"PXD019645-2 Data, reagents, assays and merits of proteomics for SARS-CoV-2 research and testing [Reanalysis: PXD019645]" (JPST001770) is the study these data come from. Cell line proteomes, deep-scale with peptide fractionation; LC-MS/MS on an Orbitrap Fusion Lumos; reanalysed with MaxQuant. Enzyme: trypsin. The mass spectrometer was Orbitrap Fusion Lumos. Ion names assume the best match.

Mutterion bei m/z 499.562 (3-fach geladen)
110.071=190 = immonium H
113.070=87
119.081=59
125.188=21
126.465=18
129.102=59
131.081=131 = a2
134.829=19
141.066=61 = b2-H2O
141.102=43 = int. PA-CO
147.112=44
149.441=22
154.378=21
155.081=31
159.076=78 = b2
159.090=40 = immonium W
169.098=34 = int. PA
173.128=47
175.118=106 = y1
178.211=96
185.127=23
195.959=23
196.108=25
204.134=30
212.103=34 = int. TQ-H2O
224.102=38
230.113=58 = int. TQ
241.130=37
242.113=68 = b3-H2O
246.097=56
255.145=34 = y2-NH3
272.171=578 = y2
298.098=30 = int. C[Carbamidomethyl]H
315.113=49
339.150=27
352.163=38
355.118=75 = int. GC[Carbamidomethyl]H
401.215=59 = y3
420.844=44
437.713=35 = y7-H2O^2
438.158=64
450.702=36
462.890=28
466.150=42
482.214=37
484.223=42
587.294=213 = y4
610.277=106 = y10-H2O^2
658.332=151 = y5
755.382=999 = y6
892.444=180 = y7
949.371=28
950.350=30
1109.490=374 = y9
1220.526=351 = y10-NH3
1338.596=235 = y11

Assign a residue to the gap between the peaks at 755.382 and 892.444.
The gap is 137.062, which matches histidine (H), residue mass 137.059.

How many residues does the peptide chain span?
The peptide has 13 residues.

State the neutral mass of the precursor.
(m/z − 1.00728) × 3 = 1495.664 Da.

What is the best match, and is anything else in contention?
GTTQGC[Carbamidomethyl]HPAWEPR - confident

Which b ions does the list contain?
b2.

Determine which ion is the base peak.
The peak at m/z 755.382 belongs to y6, i.e. the last 6 residues (PAWEPR), charge 1+.